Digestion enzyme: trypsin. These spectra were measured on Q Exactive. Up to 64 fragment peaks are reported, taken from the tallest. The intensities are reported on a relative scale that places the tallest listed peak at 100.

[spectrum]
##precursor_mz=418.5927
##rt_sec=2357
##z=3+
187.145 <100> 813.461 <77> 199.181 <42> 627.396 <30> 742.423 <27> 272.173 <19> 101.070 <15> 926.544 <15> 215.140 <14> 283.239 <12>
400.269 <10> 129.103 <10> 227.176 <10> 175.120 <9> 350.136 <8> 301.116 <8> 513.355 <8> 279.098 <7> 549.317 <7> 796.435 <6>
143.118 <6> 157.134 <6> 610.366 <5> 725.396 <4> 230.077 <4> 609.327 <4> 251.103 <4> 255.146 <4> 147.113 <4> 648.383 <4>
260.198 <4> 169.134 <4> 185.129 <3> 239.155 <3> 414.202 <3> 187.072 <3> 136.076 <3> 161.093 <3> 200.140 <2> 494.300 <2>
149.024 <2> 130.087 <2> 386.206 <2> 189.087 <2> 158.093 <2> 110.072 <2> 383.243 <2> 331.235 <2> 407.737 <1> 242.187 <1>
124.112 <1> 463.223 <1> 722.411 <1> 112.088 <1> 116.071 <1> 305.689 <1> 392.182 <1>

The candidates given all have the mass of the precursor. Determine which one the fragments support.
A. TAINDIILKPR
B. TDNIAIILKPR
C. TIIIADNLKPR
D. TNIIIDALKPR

Candidate C: TIIIADNLKPR. Ion types: b and y; matched: 4 for A, 4 for B, 9 for C and 4 for D.

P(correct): 99%
Fragment ions:
112.088 imm. R-NH3
157.134 IA-CO internal
158.093 y_1-NH3
175.120 y_1
185.129 IA internal
187.072 AD internal
187.145 a_2
215.140 b_2
230.077 DN internal
242.187 LK internal
255.146 y_2-NH3
272.173 y_2
301.116 ADN internal
305.689 y_5-NH3++
383.243 y_3-NH3
400.269 y_3
414.202 IADN internal
513.355 y_4
610.366 y_5-NH3
627.396 y_5
725.396 y_6-NH3
742.423 y_6
796.435 y_7-NH3
813.461 y_7
926.544 y_8
Probable second peptide in the scan: LIDYAIK, 2+, precursor 418.25. Ions: y_1 147.113, b_2 227.176, y_2 260.198, y_3 331.235, y_4 494.300, y_5 609.327, y_6 722.411